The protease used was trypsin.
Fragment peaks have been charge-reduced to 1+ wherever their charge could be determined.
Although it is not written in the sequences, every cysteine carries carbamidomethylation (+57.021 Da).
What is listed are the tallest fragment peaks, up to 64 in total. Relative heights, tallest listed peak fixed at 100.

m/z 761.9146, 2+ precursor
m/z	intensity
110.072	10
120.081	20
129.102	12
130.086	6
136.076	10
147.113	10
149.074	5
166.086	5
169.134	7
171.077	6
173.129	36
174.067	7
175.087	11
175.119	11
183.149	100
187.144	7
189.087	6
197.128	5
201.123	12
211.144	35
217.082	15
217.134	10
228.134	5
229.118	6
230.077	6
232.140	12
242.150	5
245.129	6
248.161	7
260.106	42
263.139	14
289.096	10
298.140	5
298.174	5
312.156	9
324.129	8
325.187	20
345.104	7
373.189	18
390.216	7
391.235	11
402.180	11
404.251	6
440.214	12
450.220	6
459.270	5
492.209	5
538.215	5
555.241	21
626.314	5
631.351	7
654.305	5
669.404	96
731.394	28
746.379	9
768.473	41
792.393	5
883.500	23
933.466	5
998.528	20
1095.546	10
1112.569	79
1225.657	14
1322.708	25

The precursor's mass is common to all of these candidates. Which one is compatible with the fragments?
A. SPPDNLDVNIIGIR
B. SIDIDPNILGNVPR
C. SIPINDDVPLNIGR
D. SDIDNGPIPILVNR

C = SIPINDDVPLNIGR. b and y ions with a match: 1 for A, 4 for B, 12 for C and 1 for D.

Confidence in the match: 99%
Fragment annotation:
ion	m/z
y(1) +R	175.119
y(2) +G	232.140
y(4) +NI	459.270
y(6) +PL	669.404
y(7) +V	768.473
y(8) +D	883.500
y(9) +D	998.528
y(10) +N	1112.569
y(11) +I	1225.657
y(12) +P	1322.708
b(2) +SI	201.123
b(3) +P	298.174
y(10)-NH3	1095.546
b(9)-H2O	933.466
a(2)	173.129
int. DVP	312.156
int. PIN	325.187
int. NDD	345.104
int. PIND	440.214
int. PINDD	555.241
int. PINDDV	654.305